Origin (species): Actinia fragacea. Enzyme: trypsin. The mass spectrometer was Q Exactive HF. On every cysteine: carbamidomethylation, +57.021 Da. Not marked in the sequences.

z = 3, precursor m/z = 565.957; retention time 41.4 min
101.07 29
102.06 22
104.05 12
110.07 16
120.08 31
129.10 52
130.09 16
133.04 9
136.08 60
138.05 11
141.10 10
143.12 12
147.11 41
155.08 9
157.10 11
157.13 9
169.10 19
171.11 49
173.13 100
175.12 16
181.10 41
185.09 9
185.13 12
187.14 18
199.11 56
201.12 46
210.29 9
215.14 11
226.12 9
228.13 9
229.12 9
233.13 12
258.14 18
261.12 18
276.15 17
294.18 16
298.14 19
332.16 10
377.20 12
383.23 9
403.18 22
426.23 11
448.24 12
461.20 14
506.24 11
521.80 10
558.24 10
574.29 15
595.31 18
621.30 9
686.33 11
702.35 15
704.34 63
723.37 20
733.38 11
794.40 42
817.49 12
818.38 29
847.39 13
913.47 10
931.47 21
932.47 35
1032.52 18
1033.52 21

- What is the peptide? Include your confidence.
  TVTVSGSGNVAQFATEK
ID confidence: 99%
Alternative assignments: n/a

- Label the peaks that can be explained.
  173.13,a2
129.10,y1-H2O
201.12,b2
794.40,y7
147.11,y1
120.08,imm. F
101.07,imm. Q
102.06,imm. E
723.37,y6
258.14,y2-H2O
595.31,y5
276.15,y2
130.09,y1-NH3
377.20,y3
448.24,y4
383.23,b4-H2O

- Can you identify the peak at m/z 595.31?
  That's y5 at m/z 595.31, in other words the last 5 residues (FATEK), charge 1+.